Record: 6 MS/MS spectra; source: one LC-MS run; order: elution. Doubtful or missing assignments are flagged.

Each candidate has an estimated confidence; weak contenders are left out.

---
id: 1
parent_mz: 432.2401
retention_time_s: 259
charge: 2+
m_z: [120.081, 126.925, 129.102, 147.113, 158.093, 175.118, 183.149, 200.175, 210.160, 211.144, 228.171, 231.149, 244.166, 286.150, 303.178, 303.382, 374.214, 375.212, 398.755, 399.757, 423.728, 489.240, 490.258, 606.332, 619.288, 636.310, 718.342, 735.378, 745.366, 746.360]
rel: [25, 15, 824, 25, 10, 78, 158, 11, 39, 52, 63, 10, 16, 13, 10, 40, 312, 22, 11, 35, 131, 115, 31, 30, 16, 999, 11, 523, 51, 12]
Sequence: KVFDAQR
Assignment confidence: very strong
Could also be: none
Formula: C38H62N12O11 | Mass error: -0.5 ppm | Protein's organism: Stylophora pistillata
Ion assignments:
* 175.12 = y1
* 303.18 = y2
* 374.21 = y3
* 489.24 = y4
* 636.31 = y5
* 735.38 = y6
* 228.17 = b2
* 158.09 = y1-NH3
* 286.15 = y2-NH3
* 619.29 = y5-NH3
* 210.16 = b2-H2O
* 211.14 = b2-NH3
* 200.18 = a2
* 423.73 = precursor-NH3(2+)
* 120.08 = Imm-F

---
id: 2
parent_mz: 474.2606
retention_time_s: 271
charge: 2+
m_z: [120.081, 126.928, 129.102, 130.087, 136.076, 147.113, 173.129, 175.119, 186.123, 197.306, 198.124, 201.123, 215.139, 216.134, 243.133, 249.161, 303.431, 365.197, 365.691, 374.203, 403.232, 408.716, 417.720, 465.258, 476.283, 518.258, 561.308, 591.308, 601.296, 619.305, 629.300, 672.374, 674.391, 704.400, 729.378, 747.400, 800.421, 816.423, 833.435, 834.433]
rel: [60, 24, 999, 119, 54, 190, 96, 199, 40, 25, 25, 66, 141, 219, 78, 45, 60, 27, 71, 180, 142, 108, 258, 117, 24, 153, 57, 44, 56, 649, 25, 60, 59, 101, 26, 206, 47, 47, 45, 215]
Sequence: LSKTDIDR
Assignment confidence: very strong
Could also be: none
Formula: C39H70N12O15 | Mass error: -1.8 ppm
Ion assignments:
* 175.12 = y1
* 403.23 = y3
* 518.26 = y4
* 619.31 = y5
* 747.40 = y6
* 374.20 = y6(2+)
* 834.43 = y7
* 417.72 = y7(2+)
* 201.12 = b2
* 601.30 = y5-H2O
* 365.20 = y6-H2O(2+)
* 365.69 = y6-NH3(2+)
* 816.42 = y7-H2O
* 408.72 = y7-H2O(2+)
* 173.13 = a2
* 465.26 = precursor-H2O(2+)
* 198.12 = internal SK-H2O
* 216.13 = internal SK

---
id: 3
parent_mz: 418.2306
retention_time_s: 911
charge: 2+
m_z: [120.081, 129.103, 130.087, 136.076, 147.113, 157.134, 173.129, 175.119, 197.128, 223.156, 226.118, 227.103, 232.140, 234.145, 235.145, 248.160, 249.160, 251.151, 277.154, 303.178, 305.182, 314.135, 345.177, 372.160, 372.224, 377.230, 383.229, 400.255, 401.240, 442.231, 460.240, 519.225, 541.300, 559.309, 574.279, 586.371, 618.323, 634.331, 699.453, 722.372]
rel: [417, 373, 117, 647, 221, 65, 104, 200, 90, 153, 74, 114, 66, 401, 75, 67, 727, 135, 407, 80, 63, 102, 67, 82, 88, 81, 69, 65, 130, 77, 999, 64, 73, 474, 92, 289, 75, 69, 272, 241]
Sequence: IYVPESK
Assignment confidence: weak
Could also be: LYVPESK - weak
The I/L forms fit the peaks equally well.
Ion assignments (best match):
* 147.11 = y1
* 234.15 = y2
* 460.24 = y4
* 559.31 = y5
* 722.37 = y6
* 277.15 = b2
* 129.10 = y1-H2O
* 130.09 = y1-NH3
* 345.18 = y3-H2O
* 442.23 = y4-H2O
* 541.30 = y5-H2O
* 249.16 = a2
* 197.13 = internal VP
* 227.10 = internal PE
* 314.14 = internal PES
* 136.08 = Imm-Y

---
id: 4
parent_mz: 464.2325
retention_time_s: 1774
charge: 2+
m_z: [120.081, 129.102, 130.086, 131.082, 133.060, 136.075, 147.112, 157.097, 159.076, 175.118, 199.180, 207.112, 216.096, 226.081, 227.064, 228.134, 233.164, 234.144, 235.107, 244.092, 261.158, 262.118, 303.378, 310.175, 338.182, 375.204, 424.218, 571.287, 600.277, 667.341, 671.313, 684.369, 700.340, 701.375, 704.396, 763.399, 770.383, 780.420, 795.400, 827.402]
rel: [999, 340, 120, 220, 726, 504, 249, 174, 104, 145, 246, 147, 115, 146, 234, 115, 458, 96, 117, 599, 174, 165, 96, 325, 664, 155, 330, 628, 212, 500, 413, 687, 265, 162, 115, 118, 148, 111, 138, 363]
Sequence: DQLFNYK
Assignment confidence: strong
Could also be: none
Formula: C43H62N10O13 | Mass error: +0.7 ppm | Protein's organism: Stylophora pistillata
Ion assignments:
* 147.11 = y1
* 310.18 = y2
* 424.22 = y3
* 571.29 = y4
* 684.37 = y5
* 244.09 = b2
* 129.10 = y1-H2O
* 130.09 = y1-NH3
* 667.34 = y5-NH3
* 795.40 = y6-NH3
* 226.08 = b2-H2O
* 227.06 = b2-NH3
* 600.28 = b5-H2O
* 216.10 = a2
* 233.16 = internal LF-CO
* 261.16 = internal LF
* 262.12 = internal FN
* 375.20 = internal LFN
* 120.08 = Imm-F
* 136.08 = Imm-Y

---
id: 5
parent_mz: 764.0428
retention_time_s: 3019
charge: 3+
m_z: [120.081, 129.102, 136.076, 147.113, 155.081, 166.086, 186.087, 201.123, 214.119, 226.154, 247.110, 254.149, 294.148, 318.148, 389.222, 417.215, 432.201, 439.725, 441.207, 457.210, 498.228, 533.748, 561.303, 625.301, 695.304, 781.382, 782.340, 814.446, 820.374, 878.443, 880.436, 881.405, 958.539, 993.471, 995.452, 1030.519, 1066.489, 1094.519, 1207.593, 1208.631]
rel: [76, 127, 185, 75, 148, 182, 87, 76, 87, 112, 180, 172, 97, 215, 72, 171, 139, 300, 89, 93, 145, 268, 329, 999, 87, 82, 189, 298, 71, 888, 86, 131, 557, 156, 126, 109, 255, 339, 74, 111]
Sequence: none found

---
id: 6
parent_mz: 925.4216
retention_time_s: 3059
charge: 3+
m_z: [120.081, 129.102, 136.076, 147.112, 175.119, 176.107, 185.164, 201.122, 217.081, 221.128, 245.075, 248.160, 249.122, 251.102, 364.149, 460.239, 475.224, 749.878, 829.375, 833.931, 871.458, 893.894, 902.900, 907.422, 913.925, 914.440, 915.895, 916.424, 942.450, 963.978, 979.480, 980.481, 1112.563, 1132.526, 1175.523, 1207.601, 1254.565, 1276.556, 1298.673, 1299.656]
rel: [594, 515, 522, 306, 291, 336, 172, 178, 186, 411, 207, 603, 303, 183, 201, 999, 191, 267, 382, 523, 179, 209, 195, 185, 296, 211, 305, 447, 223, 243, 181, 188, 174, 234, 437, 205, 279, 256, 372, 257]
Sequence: unassigned

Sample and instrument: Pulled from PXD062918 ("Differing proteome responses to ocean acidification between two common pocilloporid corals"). Biological source: Stylophora pistillata. The study asks how two pocilloporid corals, Stylophora pistillata and Pocillopora damicornis, adjust their proteomes to ocean acidification. Colonies were kept for about two months in seawater at control (~480 ppm), moderate (~940 ppm) or high (~2800 ppm) pCO2, and whole-body tissue was analysed by label-free quantitative proteomics with three or more replicates per species and treatment. Sample details: material: whole body tissue; treatment: seawater pCO2 ~940 ppm; time: 62 days; medium: seawater at 28 C; method: Q Exactive HF, label-free. The sample was digested using trypsin. Fragmented by HCD.